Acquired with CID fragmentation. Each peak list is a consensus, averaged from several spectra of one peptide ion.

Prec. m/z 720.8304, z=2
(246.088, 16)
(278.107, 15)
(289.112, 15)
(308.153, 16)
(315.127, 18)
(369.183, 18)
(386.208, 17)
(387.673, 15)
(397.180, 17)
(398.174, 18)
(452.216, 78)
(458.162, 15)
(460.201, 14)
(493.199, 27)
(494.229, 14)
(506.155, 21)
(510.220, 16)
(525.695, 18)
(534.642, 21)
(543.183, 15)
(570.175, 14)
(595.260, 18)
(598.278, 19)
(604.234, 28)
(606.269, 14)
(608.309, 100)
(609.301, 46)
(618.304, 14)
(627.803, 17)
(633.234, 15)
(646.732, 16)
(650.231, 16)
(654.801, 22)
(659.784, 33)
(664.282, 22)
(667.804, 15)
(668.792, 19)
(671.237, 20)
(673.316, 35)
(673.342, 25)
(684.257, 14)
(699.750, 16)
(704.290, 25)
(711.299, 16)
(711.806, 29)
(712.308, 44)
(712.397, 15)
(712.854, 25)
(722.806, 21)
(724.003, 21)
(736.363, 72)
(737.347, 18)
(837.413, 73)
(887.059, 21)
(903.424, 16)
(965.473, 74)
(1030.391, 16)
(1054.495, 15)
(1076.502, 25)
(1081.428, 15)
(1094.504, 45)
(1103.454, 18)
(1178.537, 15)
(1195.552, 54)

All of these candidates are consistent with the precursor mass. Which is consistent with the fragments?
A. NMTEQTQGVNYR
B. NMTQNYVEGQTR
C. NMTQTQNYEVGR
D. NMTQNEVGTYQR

The answer is NMTEQTQGVNYR, option A. The b and y ions that match come to 11 for A, 4 for B, 7 for C and 4 for D.

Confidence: very strong, 99%
Peak assignments: y5 (608.309) | y3 (452.216) | y8 (965.473) | y7 (837.413) | y6 (736.363) | y10 (1195.552) | y9 (1094.504) | p-NH3++ (712.308) | p-H2O++ (711.806) | b5 (604.234) | y9-H2O (1076.502) | y11-H2O++ (654.801) | y10++ (598.278) | b10 (1103.454) | b2 (246.088) | int(NY) (278.107) | b4-H2O (458.162) | y10-NH3 (1178.537) | int(TEQT) (460.201)